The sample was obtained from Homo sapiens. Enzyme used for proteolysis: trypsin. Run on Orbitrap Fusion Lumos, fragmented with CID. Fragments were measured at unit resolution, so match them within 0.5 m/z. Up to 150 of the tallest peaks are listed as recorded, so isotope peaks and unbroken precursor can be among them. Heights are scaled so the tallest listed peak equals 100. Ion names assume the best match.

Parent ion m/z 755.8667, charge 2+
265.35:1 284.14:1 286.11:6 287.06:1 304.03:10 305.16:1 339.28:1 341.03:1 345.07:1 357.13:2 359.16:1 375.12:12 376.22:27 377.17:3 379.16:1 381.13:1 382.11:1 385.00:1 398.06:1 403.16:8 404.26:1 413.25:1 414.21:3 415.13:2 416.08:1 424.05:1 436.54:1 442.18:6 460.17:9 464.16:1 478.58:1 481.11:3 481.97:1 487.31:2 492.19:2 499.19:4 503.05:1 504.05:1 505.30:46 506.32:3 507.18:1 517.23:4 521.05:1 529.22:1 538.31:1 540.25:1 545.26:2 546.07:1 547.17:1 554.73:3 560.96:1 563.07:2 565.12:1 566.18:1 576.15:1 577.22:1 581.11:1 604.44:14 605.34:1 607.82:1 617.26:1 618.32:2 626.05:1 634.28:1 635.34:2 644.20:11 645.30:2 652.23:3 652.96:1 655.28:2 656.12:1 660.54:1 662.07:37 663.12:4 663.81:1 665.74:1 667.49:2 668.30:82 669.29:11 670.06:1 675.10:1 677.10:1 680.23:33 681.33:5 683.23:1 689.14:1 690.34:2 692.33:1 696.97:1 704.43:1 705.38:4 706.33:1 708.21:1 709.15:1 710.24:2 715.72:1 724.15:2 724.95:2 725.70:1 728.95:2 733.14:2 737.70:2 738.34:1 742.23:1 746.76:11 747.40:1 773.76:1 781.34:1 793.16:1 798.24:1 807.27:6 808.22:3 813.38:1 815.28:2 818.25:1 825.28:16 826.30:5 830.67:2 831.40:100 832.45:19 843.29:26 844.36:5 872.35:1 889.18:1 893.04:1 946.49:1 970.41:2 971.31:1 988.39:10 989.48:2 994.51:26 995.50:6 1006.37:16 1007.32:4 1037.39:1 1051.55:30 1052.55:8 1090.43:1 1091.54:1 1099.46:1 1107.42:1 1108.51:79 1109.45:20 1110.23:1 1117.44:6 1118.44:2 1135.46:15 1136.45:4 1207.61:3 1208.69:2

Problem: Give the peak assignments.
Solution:
376.22  y1 +K(+229.16)
505.30  y2 +E
668.30  y3 +Y
831.40  y4 +Y
994.51  y5 +Y
1051.55  y6 +G
1108.51  y7 +G
554.73  y7++
1207.61  y8 +V
604.44  y8++
662.07  y9++ +D
705.38  y10++ +S
304.03  b3 +TSD
403.16  b4 +V
460.17  b5 +G
517.23  b6 +G
680.23  b7 +Y
843.29  b8 +Y
1006.37  b9 +Y
1135.46  b10 +E
286.11  b3-H2O
442.18  b5-H2O
499.19  b6-H2O
825.28  b8-H2O
988.39  b9-H2O
1117.44  b10-H2O
375.12  a4
652.23  a7
815.28  a8
746.76  prec-H2O++
377.17  y1 13C
404.26  b4 13C
506.32  y2 13C
669.29  y3 13C
681.33  b7 13C
832.45  y4 13C
844.36  b8 13C
989.48  b9-H2O 13C
995.50  y5 13C
1007.32  b9 13C
1052.55  y6 13C
1109.45  y7 13C
1118.44  b10-H2O 13C
1136.45  b10 13C
1208.69  y8 13C

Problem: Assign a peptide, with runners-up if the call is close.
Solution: TSDVGGYYYEK(+229.16) (0.99)